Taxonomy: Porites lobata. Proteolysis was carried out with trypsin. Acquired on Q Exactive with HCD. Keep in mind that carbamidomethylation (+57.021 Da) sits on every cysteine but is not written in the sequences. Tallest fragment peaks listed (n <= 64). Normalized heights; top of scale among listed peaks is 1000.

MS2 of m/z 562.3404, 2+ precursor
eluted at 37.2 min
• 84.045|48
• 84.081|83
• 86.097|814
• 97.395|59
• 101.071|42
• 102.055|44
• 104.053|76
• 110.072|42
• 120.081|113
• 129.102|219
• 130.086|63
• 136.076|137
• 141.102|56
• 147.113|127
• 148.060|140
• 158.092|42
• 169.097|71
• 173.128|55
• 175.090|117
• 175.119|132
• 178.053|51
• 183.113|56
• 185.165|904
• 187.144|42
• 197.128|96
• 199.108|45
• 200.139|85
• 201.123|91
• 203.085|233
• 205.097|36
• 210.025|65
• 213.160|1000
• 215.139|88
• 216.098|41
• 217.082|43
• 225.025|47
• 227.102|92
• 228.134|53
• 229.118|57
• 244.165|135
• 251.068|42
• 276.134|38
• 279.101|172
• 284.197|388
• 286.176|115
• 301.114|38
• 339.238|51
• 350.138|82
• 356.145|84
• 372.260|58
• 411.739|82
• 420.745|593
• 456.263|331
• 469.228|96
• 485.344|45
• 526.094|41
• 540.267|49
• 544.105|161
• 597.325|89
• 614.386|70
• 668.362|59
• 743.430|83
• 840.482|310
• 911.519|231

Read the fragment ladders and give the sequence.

The precursor at m/z 562.3404 with charge 2+ has a neutral mass of 1122.666 Da.

The y series goes from the C-terminus, and its starting value is water plus a proton (19.018):
y1 147.113: +128.095 = K
y2 244.165: +97.052 = P
y3 372.260: +128.095 = K
y4 485.344: +113.084 = L/I
y5 614.386: +129.042 = E
y6 743.430: +129.044 = E
y7 840.482: +97.052 = P
y8 911.519: +71.037 = A
MH+ minus the last y ion: 212.15 = a gap consistent with L/I + V

Start at 1.007 (a proton) and follow the b series from the N-terminus:
b2 213.160: +212.153 = a gap consistent with L/I + V
b3 284.197: +71.037 = A

Result: <212.153>APEELKPK, incomplete where a mass is shown. Each L may be isoleucine.

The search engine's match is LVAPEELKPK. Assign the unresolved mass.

LV accounts for the 212.153 gap (calc. 212.152).
The whole peptide comes to 1122.665 Da, against 1122.666 measured.

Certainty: 99%
What each peak is:
b2 213.16
a2 185.17
imm. L/I 86.10
y7(2+) 420.75
b3 284.20
y8(2+) 456.26
y7 840.48
y8 911.52
y1-H2O 129.10
y2 244.17
y1 147.11
int(PEEL) 469.23
int(PE) 227.10
int(PEELK) 597.33
int(PEE) 356.15
imm. K-NH3 84.08
y6 743.43
y7-H2O(2+) 411.74
int(AP) 169.10
y5 614.39
y1-NH3 130.09
y3 372.26
int(AP-CO) 141.10
int(LKP) 339.24
imm. E-H2O 84.05
y4 485.34
int(PE-CO) 199.11
imm. E 102.06